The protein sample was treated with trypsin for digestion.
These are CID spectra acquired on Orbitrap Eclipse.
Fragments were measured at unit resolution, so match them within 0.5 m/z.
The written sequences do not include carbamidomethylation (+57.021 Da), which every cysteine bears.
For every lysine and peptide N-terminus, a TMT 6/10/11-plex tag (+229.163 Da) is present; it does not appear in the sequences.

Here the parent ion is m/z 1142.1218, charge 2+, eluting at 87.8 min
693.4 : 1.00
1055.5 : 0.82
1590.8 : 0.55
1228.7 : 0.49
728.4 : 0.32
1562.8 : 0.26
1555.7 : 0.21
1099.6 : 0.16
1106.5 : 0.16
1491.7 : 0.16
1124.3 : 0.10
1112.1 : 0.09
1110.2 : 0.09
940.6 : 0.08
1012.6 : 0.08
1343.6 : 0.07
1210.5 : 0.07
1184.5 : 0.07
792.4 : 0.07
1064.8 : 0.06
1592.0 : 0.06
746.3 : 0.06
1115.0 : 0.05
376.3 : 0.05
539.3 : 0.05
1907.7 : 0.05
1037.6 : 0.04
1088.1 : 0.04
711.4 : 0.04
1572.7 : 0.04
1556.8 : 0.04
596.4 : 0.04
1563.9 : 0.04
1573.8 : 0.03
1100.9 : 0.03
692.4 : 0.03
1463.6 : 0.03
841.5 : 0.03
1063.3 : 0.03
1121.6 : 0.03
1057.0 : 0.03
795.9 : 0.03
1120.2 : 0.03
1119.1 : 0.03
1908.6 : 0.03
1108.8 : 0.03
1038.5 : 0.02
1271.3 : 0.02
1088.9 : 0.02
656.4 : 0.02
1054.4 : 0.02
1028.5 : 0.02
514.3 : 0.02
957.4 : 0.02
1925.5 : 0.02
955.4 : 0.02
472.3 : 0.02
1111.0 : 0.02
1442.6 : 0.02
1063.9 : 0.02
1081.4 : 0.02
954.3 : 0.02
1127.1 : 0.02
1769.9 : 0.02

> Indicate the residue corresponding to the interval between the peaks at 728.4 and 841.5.
The gap amounts to 113.1; the matching residue is leucine or isoleucine (L/I) at residue mass 113.1.

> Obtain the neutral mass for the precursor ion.
In daltons, 2282.229, from (m/z − 1.00728) × 2.

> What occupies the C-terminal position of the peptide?
Lysine (K)

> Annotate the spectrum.
376.3 is y1 +K, 539.3 is y2 +Y, 693.4 is y4 +PG, 792.4 is y5 +V, 955.4 is y6 +Y, 1012.6 is y7 +G, 1099.6 is y8 +S, 1228.7 is y9 +E, 1343.6 is y10 +D, 1555.7 is y12 +LV, 1769.9 is y14 +VD, 514.3 is b3 +AGR, 728.4 is b5 +VD, 841.5 is b6 +L, 940.6 is b7 +V, 1055.5 is b8 +D, 1184.5 is b9 +E, 1491.7 is b12 +SGY, 746.3 is b12^2, 1590.8 is b13 +V, 795.9 is b13^2, 711.4 is b5-17, 1037.6 is b8-18, 1572.7 is b13-18, 1562.8 is a13, 1556.8 is y12 isotope, 1592.0 is b13 isotope

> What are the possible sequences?
AGRVDLVDESGYVPGYK - 99%

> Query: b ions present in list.
b3, b5, b6, b7, b8, b9, b12 and b13.